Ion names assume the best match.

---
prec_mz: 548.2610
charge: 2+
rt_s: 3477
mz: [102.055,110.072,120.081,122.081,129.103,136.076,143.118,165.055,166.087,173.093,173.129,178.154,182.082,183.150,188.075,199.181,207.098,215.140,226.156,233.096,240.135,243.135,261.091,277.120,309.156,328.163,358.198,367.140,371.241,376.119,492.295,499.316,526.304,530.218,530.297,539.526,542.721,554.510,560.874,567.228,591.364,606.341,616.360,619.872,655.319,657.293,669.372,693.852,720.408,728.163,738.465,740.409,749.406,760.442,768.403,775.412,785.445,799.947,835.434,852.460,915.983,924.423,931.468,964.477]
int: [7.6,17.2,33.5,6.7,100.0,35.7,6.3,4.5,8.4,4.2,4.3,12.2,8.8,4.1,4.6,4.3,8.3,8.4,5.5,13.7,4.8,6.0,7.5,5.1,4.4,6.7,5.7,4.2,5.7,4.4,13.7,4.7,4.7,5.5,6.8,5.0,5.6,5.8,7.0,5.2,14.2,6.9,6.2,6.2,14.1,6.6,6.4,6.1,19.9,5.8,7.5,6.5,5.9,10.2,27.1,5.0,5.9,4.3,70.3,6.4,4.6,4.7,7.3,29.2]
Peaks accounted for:
102.06,imm. E
120.08,imm. F
233.10,a2
261.09,b2
376.12,b3
492.30,y4
591.36,y5
720.41,y6
835.43,y7
964.48,y8
Best hit: MEDEVVRFA (firm, 99%)
Molecular formula: C47H74N12O16S
Error: +0.7 ppm
Cleavages seen: 5 of 8
Source protein: Transcription elongation factor A protein 1 (TCEA1, P23193)
Species: Homo sapiens
Order not fixed by the main ion series: V6-A9

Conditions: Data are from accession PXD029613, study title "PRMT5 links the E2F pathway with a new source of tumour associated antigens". The sample derives from Homo sapiens. Experimental condition: strain: HCT116; material: colon cancer cells. Note that the peptides were measured with no protease digestion. Spectra from Orbitrap Fusion Lumos.